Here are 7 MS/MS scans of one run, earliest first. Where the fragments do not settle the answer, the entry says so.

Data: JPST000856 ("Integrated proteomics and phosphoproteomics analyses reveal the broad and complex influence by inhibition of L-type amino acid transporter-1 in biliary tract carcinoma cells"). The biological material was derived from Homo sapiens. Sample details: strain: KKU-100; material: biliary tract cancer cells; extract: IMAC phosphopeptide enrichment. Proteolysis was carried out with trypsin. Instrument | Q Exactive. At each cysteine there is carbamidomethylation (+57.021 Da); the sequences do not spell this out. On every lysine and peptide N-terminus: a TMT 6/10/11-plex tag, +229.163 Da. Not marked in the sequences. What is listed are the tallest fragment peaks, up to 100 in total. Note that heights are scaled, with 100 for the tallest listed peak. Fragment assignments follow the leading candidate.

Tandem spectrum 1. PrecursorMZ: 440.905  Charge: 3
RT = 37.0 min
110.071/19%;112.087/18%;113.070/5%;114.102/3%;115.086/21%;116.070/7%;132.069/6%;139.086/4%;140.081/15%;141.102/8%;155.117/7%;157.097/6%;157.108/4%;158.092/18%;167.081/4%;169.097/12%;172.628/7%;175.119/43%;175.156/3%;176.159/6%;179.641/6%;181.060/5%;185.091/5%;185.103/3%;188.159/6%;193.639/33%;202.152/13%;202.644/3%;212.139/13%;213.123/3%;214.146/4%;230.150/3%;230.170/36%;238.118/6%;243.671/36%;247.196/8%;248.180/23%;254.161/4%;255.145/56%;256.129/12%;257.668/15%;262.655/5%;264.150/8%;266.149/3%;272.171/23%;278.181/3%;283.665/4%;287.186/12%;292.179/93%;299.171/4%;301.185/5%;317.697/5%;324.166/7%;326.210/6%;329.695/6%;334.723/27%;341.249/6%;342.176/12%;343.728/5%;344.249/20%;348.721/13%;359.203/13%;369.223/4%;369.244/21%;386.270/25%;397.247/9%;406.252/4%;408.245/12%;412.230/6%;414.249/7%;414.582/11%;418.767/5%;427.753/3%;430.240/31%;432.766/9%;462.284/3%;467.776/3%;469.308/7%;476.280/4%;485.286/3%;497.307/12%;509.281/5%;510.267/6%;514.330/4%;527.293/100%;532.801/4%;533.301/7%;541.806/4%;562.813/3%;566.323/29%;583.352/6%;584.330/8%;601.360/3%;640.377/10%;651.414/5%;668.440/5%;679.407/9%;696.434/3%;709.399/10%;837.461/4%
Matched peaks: 112.09: imm(R-17), 141.10: PA-28 internal, 157.10: SP-28 internal, 157.11: y1-18, 158.09: y1-17, 167.08: SP-18 internal, 169.10: PA internal, 175.12: y1, 185.09: SP internal, 193.64: b1^2, 230.17: cleaved tag, 238.12: PAS-18 internal, 254.16: y2-18, 255.15: y2-17, 256.13: PAS internal, 257.67: b2^2, 264.15: y5^2, 272.17: y2, 292.18: b3-98^2, 342.18: y3-17, 348.72: b4-98^2, 359.20: y3, 386.27: b1, 397.25: b5-98^2, 408.25: prec-98^3, 412.23: y4-18, 430.24: y4, 432.77: b6-98^2, 476.28: b7-98^2, 497.31: b2-17, 509.28: y5-18, 510.27: y5-17, 514.33: b2, 527.29: y5, 583.35: b3-98, 640.38: y6, 696.43: b4-98, 709.40: y7-98, 837.46: y8-98
Interpretation: RQS[+79.9663]LPASPR
P(correct): 99%
Could also be: nothing close
PTMs: phosphorylation on S3 | Monoisotopic mass: 1319.6914 Da | Share of listed intensity explained: 58% | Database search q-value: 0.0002 | Taxon: Homo sapiens | Residues the ladder does not order: none

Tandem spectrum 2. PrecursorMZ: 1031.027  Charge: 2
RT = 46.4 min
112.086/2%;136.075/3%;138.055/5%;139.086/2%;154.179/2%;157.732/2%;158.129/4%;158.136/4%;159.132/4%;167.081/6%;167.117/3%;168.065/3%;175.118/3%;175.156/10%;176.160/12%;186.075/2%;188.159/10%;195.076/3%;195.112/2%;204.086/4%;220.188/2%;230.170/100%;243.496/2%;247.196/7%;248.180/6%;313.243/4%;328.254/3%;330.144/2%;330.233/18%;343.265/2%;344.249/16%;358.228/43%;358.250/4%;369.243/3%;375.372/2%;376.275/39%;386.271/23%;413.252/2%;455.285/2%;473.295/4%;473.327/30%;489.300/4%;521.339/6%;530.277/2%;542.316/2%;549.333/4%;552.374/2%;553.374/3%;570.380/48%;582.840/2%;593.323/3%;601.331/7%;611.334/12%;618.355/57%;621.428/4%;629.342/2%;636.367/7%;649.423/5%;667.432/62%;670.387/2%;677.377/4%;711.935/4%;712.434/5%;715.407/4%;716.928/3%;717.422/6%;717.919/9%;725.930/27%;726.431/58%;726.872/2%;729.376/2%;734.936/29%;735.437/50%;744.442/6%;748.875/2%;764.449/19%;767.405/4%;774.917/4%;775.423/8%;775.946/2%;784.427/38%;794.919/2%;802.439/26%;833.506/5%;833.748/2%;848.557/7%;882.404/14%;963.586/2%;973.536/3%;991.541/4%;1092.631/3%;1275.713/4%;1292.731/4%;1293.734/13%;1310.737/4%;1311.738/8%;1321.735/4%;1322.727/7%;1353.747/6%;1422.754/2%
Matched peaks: 136.08: imm(Y), 230.17: cleaved tag, 330.23: a1, 358.23: b1, 376.28: y1, 455.29: b2, 473.30: y2-18, 542.32: b3, 611.33: b4-18, 629.34: b4, 848.56: y3, 963.59: y4, 1092.63: y5
Interpretation: QPSSPY[+79.9663]EDKDK
P(correct): 85%
Could also be: another sequence or form [15%]
PTMs: phosphorylation on Y6 | Monoisotopic mass: 2060.0436 Da | Share of listed intensity explained: 23% | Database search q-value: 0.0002 | Taxon: Homo sapiens | Residues the ladder does not order: P5-Y6, K9-D10

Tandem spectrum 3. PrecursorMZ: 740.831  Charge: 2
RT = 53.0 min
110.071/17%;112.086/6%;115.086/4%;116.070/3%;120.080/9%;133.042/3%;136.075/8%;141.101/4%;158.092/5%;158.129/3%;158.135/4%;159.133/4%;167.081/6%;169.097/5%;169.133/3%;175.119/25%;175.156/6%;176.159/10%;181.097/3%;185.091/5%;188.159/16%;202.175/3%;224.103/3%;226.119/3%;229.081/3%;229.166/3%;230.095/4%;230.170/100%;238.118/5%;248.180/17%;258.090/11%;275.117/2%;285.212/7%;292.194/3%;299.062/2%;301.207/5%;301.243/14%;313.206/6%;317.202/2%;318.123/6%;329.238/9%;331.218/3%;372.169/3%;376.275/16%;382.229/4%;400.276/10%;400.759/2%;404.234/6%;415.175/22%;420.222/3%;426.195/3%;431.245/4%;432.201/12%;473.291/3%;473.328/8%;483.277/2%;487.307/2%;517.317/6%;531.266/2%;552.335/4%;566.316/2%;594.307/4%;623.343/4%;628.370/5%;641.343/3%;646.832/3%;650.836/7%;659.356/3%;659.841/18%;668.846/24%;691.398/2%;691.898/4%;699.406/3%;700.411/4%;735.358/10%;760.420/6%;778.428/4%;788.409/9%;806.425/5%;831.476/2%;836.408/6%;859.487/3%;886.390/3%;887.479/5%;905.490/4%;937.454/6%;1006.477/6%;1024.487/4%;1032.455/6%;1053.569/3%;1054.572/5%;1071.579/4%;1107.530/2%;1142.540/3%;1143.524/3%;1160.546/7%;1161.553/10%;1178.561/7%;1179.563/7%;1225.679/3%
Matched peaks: 112.09: imm(R-17), 120.08: imm(F), 133.04: imm(C(cam)), 158.09: y1-17, 175.12: y1, 230.17: cleaved tag, 318.12: y2-17, 415.18: y3-17, 432.20: y3, 531.27: y4, 735.36: y6, 836.41: y7, 886.39: b6-64, 937.45: y8, 1006.48: y9-98
Interpretation: M[+15.9949]S[+79.9663]TTGFVPCR
P(correct): 95%
Could also be: nothing close
PTMs: oxidation on M1 and phosphorylation on S2 | Monoisotopic mass: 1479.6454 Da | Share of listed intensity explained: 32% | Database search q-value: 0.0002 | Taxon: Homo sapiens | Residues the ladder does not order: M1-S2, G5-F6, P8-C9

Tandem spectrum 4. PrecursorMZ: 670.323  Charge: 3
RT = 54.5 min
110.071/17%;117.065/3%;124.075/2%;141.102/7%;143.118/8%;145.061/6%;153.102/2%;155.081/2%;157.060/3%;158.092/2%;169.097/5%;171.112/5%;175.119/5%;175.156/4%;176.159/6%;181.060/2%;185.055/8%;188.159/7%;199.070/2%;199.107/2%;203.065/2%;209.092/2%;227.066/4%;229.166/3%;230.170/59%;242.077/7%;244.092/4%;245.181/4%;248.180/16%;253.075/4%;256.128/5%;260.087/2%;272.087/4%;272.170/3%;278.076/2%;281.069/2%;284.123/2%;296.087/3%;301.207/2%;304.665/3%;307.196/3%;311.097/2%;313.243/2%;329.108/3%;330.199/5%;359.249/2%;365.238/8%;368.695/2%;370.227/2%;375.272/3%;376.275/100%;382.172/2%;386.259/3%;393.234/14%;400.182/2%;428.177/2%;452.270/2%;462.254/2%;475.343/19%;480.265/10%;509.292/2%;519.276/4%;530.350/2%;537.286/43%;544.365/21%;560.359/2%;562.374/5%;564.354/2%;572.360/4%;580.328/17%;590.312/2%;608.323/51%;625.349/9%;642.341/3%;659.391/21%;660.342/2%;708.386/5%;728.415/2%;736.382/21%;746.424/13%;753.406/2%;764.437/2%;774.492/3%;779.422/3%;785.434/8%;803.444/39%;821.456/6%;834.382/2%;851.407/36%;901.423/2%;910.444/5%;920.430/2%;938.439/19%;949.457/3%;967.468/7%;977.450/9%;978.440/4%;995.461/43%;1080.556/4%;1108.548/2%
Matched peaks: 117.07: SG-28 internal, 143.12: GI-28 internal, 145.06: SG internal, 171.11: GI internal, 185.06: DS-18 internal, 203.07: DS internal, 230.17: cleaved tag, 242.08: DSG-18 internal, 244.09: QD internal, 260.09: DSG internal, 330.20: y4-98^2, 359.25: y1-17, 365.24: a1, 376.28: y1, 393.23: b1, 452.27: a2, 462.25: b2-18, 475.34: y2, 480.27: b2, 509.29: a3, 519.28: b3-18, 537.29: b3, 544.37: y3-98, 580.33: a4, 590.31: b4-18, 608.32: b4, 642.34: y3, 659.39: y4-98, 708.39: a5, 736.38: b5, 746.42: y5-98, 803.44: y6-98, 834.38: b6-17, 851.41: b6, 901.42: y6, 910.44: a7, 920.43: b7-18, 938.44: b7, 967.47: a8, 977.45: b8-18, 978.44: b8-17, 995.46: b8, 1080.56: a9, 1108.55: b9
Interpretation: YSGAQDSGIGSDS[+79.9663]VK
P(correct): 98%
Could also be: nothing close
PTMs: phosphorylation on S13 | Monoisotopic mass: 2007.9556 Da | Share of listed intensity explained: 75% | Taxon: Homo sapiens | Residues the ladder does not order: G10-D12

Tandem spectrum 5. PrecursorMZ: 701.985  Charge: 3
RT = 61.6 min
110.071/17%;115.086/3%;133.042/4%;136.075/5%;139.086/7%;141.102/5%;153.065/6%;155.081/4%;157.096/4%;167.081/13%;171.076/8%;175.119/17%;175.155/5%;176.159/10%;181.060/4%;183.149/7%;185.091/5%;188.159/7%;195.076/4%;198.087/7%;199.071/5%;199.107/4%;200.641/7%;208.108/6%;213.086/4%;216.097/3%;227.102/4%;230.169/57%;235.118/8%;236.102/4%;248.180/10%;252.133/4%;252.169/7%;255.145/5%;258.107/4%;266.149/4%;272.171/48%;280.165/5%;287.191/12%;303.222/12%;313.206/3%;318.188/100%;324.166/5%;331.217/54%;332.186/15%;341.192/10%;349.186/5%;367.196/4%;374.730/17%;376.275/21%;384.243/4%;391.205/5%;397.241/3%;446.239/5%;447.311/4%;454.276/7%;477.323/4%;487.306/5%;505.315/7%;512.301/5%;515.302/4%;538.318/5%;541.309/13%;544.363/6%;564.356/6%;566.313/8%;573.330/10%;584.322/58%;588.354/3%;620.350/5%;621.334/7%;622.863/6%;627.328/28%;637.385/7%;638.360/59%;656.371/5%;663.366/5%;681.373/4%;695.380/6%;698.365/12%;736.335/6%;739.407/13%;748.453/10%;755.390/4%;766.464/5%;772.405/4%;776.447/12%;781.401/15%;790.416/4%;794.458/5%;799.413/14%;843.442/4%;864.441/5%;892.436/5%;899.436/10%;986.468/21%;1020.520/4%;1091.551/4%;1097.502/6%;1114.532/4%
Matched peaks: 133.04: imm(C(cam)), 175.12: y1, 230.17: cleaved tag, 255.15: y2-17, 272.17: y2, 303.22: a1, 331.22: b1, 341.19: y3-98, 454.28: y4-98, 487.31: a3, 515.30: b3, 541.31: y5-98, 584.32: b4-98, 638.36: y6-98, 681.37: b5-98, 736.34: y6, 739.41: y7-98, 794.46: b6-98, 864.44: a6, 892.44: b6, 899.44: y8-98, 986.47: y9-98, 1114.53: y10-98
Interpretation: TPSS[+79.9663]PLQSCTPSLS[+79.9663]PR
P(correct): 98%
Could also be: nothing close
PTMs: phosphorylation on S4 and phosphorylation on S14 | Monoisotopic mass: 2102.9312 Da | Share of listed intensity explained: 41% | Taxon: Homo sapiens | Residues the ladder does not order: P2-S3, S4-L6, Q7-T10, P11-S14

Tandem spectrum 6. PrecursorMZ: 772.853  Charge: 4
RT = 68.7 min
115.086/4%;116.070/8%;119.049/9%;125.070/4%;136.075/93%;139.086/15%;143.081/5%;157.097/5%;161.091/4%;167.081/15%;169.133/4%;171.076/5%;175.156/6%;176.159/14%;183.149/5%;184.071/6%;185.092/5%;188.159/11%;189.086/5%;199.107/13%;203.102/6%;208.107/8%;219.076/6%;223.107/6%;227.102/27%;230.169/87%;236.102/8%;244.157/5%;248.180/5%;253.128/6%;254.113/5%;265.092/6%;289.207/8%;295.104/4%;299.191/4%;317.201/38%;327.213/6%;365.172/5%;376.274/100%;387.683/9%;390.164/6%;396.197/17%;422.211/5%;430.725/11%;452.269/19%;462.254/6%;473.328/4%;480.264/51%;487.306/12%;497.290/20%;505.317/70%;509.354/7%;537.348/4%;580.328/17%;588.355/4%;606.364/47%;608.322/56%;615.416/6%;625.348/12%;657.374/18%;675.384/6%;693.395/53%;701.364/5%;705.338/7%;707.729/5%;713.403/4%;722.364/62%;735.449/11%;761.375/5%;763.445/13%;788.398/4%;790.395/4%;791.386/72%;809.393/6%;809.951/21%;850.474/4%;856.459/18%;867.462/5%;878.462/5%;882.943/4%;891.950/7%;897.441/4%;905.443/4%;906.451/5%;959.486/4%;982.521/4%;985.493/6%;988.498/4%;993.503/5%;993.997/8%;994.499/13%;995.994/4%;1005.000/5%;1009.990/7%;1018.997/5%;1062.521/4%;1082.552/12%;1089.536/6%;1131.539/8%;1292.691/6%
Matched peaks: 136.08: imm(Y), 157.10: PS-28 internal, 161.09: ST-28 internal, 167.08: PS-18 internal, 171.08: ST-18 internal, 185.09: PS internal, 189.09: ST internal, 199.11: PE-28 internal, 227.10: PE internal, 230.17: cleaved tag, 244.16: y2-18^2, 289.21: a1, 317.20: b1, 327.21: GIR internal, 376.27: y1, 390.16: PEY internal, 452.27: a2, 462.25: b2-18, 480.26: b2, 487.31: y2-18, 505.32: y2, 580.33: a3, 588.36: y3-18, 606.36: y3, 608.32: b3, 675.38: y4-18, 693.40: y4, 705.34: b4-17, 722.36: b4, 791.39: b5-98, 809.95: y12^2, 856.46: y5, 867.46: y13^2, 959.49: y15-98^2, 985.49: y6, 1082.55: y7, 1292.69: y9
Interpretation: SYQNS[+79.9663]PSS[+79.9663]DDGIRPLPEYSTEK
P(correct): 55%
Could also be: SYQNSPS[+79.9663]S[+79.9663]DDGIRPLPEYSTEK [25%]; SYQNS[+79.9663]PS[+79.9663]SDDGIRPLPEYSTEK [15%]
Taxon: Homo sapiens

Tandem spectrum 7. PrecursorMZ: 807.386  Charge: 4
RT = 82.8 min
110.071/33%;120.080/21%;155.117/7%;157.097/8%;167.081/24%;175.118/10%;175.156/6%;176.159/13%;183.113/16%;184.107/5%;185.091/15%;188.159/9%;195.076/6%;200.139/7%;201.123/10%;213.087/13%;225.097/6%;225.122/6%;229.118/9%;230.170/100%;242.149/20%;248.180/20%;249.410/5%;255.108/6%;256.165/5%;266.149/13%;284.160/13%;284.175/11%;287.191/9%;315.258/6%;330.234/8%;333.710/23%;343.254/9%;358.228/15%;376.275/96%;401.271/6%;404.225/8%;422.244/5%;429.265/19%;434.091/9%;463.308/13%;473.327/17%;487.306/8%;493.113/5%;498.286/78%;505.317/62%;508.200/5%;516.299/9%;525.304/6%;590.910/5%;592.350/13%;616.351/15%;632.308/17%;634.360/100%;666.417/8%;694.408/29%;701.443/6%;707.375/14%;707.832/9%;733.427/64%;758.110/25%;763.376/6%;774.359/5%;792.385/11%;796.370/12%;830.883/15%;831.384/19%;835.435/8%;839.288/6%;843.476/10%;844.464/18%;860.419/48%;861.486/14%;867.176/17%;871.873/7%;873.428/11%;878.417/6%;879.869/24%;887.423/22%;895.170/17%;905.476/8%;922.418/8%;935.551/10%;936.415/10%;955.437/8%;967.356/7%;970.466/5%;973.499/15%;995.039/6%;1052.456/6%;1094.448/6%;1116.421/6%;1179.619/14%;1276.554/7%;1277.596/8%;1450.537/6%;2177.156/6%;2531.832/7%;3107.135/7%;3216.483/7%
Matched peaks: 110.07: imm(H), 157.10: PS-28 internal, 167.08: PS-18 internal, 185.09: PS internal, 201.12: VE-28 internal, 229.12: VE internal, 230.17: cleaved tag, 242.15: LQ internal, 266.15: PSV-18 internal, 284.16: PSV internal, 287.19: b1, 330.23: a2, 358.23: b2, 376.28: y1, 401.27: a3, 422.24: y5-18^2, 429.27: b3, 487.31: y2-18, 498.29: b4-98, 505.32: y2, 525.30: PSVLQ internal, 616.35: y3-18, 634.36: y3, 694.41: b6-98, 707.83: b11^2, 733.43: y4, 792.39: b6, 796.37: b13-98^2, 843.48: y5-18, 844.46: y5-17, 861.49: y5, 879.87: b14-98^2, 905.48: b7, 935.55: b8-98, 936.42: b15-98^2, 1179.62: b10-98, 1277.60: b10
Interpretation: GAAS[+79.9663]PVLQEDHCDS[+79.9663]LPSVLQVEEK
P(correct): 98%
Could also be: nothing close
PTMs: phosphorylation on S4 and phosphorylation on S14 | Monoisotopic mass: 3225.5072 Da | Share of listed intensity explained: 58% | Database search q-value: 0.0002 | Taxon: Homo sapiens | Residues the ladder does not order: S4-V6, Q8-D10, C12-L19